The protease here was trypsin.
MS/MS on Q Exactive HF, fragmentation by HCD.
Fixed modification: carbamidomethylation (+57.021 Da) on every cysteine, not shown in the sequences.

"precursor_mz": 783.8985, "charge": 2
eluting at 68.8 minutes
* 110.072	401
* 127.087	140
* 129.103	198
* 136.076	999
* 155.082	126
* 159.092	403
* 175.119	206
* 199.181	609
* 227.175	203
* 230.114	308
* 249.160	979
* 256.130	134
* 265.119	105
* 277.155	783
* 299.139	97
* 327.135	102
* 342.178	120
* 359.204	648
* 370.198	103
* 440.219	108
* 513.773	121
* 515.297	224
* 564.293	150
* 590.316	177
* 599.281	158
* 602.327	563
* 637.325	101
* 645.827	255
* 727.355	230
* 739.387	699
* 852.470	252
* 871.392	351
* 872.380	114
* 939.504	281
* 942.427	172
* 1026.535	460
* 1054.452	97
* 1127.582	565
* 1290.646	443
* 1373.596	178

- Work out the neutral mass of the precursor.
  Computed: 1565.782 Da. Method: (m/z − 1.00728) × 2.

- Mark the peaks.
    110.072 imm H
  136.076 imm Y
  175.119 y1
  249.160 a2
  265.119 YT internal
  277.155 b2
  299.139 YY-CO internal
  327.135 YY internal
  342.178 y3-NH3
  359.204 y3
  370.198 y7^2
  440.219 b3
  513.773 y10^2
  515.297 y5
  564.293 y11^2
  602.327 y6
  645.827 y12^2
  727.355 y13^2
  739.387 y7
  852.470 y8
  939.504 y9
  1026.535 y10
  1127.582 y11
  1290.646 y12

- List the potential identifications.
  IYYTSSLHSGVPSR
Match probability: 99%
Other possibilities: n/a

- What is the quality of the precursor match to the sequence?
  The computed m/z is 783.8992; the error is therefore -0.9 ppm.

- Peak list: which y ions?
  y1, y3, y5, y6, y7, y8, y9, y10, y11, y12 and y13.

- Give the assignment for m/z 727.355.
  The peak at m/z 727.355 is the ion y13^2, which here means the last 13 residues (YYTSSLHSGVPSR), charge 2+.